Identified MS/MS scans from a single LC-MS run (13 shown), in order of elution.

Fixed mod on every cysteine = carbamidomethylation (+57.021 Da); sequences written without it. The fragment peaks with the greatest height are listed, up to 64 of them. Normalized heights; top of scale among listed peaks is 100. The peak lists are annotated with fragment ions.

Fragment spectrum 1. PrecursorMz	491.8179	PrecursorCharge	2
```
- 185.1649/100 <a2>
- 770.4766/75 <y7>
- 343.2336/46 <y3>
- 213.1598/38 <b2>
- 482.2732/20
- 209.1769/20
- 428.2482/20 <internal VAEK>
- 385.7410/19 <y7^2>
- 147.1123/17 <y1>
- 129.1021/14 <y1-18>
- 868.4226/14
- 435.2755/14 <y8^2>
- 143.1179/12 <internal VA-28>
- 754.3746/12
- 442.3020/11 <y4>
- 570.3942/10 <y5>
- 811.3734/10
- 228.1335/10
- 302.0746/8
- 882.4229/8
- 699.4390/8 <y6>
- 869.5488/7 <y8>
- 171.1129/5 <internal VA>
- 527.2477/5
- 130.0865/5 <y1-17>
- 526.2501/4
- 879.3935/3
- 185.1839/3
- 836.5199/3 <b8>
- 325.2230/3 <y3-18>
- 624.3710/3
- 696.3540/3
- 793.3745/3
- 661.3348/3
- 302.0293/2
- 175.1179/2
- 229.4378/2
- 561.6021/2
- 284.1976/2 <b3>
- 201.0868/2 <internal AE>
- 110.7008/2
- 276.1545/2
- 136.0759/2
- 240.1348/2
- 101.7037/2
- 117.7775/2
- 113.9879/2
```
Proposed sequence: LVAEKVPVK, firm
Protein: Aminopeptidase (BSQ49_02740, A0A3S6QNL7)
Neutral mass: 981.621 Da
Residues the ladder does not order: P7-V8

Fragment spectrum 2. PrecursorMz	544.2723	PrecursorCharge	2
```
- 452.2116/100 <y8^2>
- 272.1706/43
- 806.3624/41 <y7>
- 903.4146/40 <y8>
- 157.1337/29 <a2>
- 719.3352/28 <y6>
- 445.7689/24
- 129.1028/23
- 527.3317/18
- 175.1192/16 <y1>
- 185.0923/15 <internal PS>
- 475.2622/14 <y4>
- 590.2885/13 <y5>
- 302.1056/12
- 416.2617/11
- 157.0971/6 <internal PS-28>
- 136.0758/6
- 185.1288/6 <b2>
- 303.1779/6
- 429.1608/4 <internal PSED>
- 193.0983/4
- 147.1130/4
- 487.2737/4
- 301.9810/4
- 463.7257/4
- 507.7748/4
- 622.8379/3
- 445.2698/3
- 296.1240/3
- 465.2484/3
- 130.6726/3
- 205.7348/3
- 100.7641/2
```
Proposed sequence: ALPSEDSVNR, firm
Protein: Nuclease SbcCD subunit D (sbcD, A0A3Q8CX39)
Neutral mass: 1086.530 Da
Residues the ladder does not order: A1-L2, S7-N9

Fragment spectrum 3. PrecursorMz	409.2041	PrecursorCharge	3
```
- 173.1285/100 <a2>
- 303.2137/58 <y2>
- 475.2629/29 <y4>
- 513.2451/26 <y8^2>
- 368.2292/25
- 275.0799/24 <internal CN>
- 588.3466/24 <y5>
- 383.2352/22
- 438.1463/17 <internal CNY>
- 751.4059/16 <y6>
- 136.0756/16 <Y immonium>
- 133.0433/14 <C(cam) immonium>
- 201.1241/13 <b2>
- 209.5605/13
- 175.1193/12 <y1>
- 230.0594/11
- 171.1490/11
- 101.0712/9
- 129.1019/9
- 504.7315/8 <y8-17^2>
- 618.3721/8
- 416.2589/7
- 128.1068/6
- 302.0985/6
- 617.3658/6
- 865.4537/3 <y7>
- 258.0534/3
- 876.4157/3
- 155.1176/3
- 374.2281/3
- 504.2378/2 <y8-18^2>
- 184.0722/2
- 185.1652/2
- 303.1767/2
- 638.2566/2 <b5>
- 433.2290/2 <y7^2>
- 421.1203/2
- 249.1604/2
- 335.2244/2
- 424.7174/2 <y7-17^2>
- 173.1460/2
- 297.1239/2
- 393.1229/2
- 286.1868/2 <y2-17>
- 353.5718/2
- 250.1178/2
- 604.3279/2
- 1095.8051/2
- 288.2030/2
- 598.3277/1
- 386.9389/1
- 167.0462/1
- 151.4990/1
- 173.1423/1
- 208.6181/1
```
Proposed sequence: TVCNYLGDKR, firm
Protein: D-alanine--D-alanyl carrier protein ligase (dltA, A0A3S6QSW9)
Neutral mass: 1224.590 Da
Residues the ladder does not order: T1-V2, G7-D8

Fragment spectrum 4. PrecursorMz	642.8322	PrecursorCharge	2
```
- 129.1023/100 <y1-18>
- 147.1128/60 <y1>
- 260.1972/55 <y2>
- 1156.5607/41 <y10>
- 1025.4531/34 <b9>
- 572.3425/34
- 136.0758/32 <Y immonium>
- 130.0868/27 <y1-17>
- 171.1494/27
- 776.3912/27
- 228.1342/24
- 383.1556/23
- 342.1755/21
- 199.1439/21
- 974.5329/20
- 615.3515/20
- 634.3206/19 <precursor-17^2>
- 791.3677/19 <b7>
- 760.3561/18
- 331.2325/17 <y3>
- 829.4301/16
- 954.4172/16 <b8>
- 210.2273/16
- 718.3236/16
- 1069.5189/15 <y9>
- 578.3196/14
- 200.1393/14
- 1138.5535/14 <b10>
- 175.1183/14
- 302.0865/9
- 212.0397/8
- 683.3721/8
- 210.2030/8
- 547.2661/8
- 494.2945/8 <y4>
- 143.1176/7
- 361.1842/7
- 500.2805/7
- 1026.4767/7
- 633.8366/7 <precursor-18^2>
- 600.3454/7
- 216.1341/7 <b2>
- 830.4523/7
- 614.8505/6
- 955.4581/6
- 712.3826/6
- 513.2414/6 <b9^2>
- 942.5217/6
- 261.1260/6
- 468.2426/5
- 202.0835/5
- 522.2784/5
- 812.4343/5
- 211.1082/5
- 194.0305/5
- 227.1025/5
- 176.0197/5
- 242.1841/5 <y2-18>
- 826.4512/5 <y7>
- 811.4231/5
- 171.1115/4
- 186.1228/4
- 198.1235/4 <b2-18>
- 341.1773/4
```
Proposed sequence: KSNENAFYAIK, firm
Protein: Dipeptidase (BSQ49_04725, A0A3S6QNJ3)
Neutral mass: 1283.650 Da
Residues the ladder does not order: N3-E4, N5-F7

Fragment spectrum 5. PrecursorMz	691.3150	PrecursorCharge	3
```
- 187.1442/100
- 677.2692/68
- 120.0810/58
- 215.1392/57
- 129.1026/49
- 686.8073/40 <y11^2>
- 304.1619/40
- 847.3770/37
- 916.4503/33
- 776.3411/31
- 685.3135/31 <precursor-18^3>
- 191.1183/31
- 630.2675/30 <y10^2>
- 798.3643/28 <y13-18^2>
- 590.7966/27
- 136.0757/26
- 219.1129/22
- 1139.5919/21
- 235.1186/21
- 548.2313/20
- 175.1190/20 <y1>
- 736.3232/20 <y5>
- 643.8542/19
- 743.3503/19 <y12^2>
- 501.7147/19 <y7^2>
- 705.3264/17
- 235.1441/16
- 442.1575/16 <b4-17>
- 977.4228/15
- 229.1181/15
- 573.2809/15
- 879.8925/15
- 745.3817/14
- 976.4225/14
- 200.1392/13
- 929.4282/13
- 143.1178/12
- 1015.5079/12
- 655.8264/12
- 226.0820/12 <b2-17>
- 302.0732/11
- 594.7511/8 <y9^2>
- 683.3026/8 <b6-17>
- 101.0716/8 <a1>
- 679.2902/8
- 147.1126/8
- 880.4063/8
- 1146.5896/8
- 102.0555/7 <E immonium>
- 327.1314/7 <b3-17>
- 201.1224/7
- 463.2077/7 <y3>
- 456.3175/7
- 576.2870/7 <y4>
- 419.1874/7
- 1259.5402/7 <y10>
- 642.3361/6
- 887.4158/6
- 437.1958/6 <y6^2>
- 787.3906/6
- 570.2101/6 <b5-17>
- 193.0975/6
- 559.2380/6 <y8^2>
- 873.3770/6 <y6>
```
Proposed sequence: QNTDQLLAADEHCLCQR, firm
Protein: Transcriptional regulator (BSQ50_12025, A0A3S6QZZ8)
Neutral mass: 2070.923 Da
Residues the ladder does not order: Q1-Q5, C15-Q16

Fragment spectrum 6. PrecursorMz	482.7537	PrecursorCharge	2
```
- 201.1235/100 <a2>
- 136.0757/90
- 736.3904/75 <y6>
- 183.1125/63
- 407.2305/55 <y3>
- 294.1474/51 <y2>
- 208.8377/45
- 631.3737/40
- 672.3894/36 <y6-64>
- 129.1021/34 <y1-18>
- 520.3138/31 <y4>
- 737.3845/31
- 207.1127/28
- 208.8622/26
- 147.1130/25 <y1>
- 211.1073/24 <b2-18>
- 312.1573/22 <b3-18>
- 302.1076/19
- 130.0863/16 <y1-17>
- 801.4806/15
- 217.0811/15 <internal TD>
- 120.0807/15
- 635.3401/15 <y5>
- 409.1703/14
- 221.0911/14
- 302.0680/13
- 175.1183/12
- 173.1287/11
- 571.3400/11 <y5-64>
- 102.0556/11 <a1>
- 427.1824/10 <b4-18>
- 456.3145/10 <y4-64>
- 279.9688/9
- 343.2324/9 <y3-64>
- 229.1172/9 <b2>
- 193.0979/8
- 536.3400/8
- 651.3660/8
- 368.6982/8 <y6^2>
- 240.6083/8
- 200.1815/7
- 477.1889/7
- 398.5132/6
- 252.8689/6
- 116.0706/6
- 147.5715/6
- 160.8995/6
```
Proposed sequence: EVTDILM(+15.99)K, firm
Neutral mass: 963.493 Da
Residues the ladder does not order: E1-V2

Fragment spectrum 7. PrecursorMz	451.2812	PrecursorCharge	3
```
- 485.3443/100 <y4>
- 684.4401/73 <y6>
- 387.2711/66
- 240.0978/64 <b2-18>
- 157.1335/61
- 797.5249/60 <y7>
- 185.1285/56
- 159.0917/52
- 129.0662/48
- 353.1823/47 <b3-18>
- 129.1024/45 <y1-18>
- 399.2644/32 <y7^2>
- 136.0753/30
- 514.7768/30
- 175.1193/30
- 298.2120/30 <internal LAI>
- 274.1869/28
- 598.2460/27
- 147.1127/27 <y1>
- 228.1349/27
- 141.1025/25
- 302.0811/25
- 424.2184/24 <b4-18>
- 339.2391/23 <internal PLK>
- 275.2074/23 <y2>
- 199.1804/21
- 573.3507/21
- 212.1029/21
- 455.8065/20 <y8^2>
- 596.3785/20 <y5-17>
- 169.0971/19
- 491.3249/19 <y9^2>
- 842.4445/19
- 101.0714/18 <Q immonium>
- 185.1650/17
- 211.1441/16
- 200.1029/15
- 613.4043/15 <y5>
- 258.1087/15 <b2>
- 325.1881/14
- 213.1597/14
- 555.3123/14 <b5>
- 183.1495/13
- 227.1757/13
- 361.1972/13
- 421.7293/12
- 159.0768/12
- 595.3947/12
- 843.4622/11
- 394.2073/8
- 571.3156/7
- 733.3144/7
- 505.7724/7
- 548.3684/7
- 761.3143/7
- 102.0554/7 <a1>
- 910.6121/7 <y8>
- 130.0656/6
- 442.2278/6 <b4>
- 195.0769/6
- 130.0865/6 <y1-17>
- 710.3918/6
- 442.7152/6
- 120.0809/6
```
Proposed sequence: EQLAILAQPLKK, firm
Protein: Glucose-1-phosphate thymidylyltransferase (BSQ49_04010, A0A3Q8C975)
Neutral mass: 1350.822 Da
Residues the ladder does not order: E1-Q2, P9-L10

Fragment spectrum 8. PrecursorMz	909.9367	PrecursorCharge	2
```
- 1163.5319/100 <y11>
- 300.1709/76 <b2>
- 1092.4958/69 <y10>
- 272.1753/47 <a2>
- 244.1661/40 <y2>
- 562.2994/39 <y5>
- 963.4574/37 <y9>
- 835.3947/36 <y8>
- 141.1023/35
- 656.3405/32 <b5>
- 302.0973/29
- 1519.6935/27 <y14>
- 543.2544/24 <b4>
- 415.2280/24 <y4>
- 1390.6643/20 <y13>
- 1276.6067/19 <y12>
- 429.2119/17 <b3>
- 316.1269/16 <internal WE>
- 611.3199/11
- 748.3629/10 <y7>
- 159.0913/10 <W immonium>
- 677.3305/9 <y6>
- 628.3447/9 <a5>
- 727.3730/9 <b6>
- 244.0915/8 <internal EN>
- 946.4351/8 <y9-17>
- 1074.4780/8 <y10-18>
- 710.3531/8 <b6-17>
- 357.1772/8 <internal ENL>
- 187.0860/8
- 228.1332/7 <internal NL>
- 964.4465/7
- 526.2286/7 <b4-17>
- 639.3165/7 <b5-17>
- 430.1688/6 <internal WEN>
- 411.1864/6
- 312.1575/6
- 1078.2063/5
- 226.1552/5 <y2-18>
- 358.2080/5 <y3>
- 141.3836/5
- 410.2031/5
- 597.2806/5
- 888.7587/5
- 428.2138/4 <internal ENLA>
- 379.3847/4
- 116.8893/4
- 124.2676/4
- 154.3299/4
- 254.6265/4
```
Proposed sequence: LWENLAEQSADFGNPK, firm
Protein: Oleate hydratase (BSQ49_10480, A0A3Q8CAQ5)
Neutral mass: 1817.859 Da
Residues the ladder does not order: L1-W2, P15-K16

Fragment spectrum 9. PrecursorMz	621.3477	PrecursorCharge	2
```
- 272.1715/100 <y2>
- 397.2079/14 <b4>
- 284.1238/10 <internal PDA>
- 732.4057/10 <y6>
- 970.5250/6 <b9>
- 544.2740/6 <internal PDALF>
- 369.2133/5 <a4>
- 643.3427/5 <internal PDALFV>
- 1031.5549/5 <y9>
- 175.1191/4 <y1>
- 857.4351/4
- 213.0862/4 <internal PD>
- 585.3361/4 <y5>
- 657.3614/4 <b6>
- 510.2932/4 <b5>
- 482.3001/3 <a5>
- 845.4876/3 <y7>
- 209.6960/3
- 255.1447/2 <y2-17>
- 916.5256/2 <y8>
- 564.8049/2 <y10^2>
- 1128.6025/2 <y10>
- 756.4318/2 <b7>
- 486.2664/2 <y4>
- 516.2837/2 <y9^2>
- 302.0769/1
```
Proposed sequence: IPDALFVVDPR, firm
Protein: Small ribosomal subunit protein uS2 (rpsB, A0A3Q8CAP0)
Neutral mass: 1240.681 Da
Residues the ladder does not order: V8-D9

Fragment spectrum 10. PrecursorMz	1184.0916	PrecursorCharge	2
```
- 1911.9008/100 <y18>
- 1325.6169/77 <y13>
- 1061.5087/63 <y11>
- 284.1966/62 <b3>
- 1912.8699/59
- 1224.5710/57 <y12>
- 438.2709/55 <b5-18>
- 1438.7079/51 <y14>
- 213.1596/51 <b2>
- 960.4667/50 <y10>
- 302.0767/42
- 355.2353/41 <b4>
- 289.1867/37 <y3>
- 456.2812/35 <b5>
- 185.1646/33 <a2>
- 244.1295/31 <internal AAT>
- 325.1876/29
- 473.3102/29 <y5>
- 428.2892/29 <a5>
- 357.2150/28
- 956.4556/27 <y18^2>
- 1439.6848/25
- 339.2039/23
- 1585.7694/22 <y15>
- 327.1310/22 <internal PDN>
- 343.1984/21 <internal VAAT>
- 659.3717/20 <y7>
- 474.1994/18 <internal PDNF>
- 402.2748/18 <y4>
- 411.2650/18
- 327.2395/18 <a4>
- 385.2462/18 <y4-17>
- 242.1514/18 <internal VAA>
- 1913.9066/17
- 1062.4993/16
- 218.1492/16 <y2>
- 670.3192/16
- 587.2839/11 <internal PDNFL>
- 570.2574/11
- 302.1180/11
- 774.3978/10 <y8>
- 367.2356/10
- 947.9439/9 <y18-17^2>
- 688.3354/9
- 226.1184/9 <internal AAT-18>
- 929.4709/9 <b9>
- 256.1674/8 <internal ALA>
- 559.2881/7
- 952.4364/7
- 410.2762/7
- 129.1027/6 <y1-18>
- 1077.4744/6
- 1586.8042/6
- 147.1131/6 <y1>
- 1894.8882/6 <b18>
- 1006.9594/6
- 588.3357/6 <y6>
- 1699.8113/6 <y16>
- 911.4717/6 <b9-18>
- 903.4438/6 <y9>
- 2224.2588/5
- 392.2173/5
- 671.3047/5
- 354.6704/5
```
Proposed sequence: IVAATPDNFLTYTGEDADALAAK, firm
Protein: 4-hydroxy-tetrahydrodipicolinate synthase (dapA, A0A3S6QPS5)
Neutral mass: 2366.169 Da
Residues the ladder does not order: I1-V2, P6-D7

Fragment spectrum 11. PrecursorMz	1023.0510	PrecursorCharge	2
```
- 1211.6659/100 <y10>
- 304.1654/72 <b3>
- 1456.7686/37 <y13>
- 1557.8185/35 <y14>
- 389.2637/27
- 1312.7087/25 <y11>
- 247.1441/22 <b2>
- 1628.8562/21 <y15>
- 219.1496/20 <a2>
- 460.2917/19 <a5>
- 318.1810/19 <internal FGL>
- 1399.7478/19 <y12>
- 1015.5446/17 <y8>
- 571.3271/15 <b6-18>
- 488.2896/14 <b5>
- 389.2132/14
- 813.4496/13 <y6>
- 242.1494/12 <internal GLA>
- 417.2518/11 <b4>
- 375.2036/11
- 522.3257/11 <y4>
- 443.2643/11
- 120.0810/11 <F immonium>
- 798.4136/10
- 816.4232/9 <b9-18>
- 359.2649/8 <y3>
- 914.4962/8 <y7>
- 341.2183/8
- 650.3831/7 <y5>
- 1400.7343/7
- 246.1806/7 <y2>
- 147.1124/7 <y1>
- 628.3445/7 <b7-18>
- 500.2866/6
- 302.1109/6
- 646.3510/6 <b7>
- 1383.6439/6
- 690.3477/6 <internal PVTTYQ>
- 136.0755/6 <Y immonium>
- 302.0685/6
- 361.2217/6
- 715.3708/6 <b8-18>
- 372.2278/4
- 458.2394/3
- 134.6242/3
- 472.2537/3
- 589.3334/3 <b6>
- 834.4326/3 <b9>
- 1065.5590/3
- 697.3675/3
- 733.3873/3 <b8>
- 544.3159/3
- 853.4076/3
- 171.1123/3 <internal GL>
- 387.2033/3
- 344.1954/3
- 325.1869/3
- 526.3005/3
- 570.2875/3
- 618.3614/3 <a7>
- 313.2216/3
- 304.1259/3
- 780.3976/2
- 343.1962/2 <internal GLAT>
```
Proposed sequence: VFGLATGSTPVTTYQYLVK, firm
Protein: Glucosamine-6-phosphate deaminase (nagB, A0A3S6QMI4)
Neutral mass: 2044.087 Da
Residues the ladder does not order: V1-F2, P10-V11

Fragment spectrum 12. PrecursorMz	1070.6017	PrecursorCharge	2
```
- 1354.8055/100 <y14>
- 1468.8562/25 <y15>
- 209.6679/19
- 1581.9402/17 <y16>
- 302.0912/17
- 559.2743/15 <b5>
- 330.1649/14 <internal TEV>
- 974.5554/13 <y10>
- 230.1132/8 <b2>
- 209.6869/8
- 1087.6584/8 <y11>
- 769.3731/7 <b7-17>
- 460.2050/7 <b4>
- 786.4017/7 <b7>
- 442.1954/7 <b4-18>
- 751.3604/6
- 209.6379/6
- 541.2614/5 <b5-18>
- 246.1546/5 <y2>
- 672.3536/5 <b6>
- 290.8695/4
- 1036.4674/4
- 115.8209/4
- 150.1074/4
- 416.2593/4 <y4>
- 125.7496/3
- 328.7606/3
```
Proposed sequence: TQTEVLNPGLLTTATALAVAR, good
Protein: Bifunctional ligase/repressor BirA (birA, A0A3Q8CJS7)
Neutral mass: 2139.189 Da
Residues the ladder does not order: T1-Q2, T3-E4, P8-L10, T12-L17, A18-V19, A20-R21

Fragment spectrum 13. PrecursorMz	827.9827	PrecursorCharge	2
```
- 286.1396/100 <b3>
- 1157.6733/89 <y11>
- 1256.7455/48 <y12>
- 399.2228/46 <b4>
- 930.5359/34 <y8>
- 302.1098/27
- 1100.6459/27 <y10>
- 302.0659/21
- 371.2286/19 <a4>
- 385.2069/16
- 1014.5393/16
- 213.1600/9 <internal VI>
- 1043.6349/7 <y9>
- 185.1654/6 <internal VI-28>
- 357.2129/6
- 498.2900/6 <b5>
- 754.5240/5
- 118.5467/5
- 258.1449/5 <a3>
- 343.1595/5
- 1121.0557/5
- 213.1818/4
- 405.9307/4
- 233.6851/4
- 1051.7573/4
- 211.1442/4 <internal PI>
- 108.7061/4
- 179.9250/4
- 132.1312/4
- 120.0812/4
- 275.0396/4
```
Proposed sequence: ADVIVGGLTPISIIMR, good
Protein: Exopolyphosphatase (BSQ49_04575, A0A3S6QNK2)
Neutral mass: 1653.951 Da
Residues the ladder does not order: A1-V3, T9-R16

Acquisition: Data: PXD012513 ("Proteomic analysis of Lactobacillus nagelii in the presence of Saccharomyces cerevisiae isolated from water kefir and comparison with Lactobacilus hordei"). Cultures TCA-precipitated, acetone washed, urea lysis with glass-bead disruption, DTT reduction, chloroacetamide alkylation, trypsin digestion, C18 desalting; nanoLC C18 120 min gradient on Q Exactive HF, data-dependent HCD, label-free. Conditions of this sample: organism: Liquorilactobacillus hordei; strain: TMW 1.1822; material: whole culture cells; treatment: none (single culture); time: 10 hour; medium: water kefir medium. For digestion, trypsin was used. The instrument in this experiment was Q Exactive HF; ions were fragmented by HCD.